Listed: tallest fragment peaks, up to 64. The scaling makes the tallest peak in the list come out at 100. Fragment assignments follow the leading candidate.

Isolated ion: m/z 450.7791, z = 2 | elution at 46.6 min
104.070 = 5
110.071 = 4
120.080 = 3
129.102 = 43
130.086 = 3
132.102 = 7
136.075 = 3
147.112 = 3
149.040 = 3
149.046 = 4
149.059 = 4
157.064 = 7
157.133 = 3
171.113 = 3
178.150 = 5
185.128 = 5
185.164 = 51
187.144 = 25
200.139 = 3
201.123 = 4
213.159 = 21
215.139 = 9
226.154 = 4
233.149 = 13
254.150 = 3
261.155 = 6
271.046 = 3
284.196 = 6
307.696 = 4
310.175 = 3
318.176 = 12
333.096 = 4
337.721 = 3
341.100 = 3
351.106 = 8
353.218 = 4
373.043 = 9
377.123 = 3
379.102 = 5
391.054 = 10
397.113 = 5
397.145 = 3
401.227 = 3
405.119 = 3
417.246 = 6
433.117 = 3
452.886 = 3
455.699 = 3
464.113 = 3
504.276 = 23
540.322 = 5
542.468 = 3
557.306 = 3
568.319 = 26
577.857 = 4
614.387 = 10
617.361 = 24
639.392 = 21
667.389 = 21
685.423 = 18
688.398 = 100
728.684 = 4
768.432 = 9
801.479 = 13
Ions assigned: {"y1": 147.112, "y2": 261.155, "y3": 318.176, "y4": 417.246, "y5": 504.276, "y6": 617.361, "y7": 688.398, "y8": 801.479, "b2": 213.159, "b3": 284.196, "y1-18": 129.102, "y1-17": 130.086, "a2": 185.164, "IA-28 internal": 157.133, "IA internal": 185.128, "LS internal": 201.123}
Suggested sequence: VIALSVGNK 99%
Mods: none | Monoisotopic mass: 899.5440 Da | Precursor mass error: -0.4 ppm | Backbone bonds with an ion: 8 of 8 | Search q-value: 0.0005 | Protein: Nuclear pore membrane glycoprotein 210 (NUP210, Q8TEM1) | Location: 719-727 | Taxon: Homo sapiens | Measured neutral mass: 899.544 Da

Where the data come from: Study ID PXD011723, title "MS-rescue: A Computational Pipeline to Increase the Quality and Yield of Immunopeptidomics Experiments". The sample was prepared from Homo sapiens. The analysis was done without digesting the sample with a protease. Spectrometer: Orbitrap Fusion Lumos.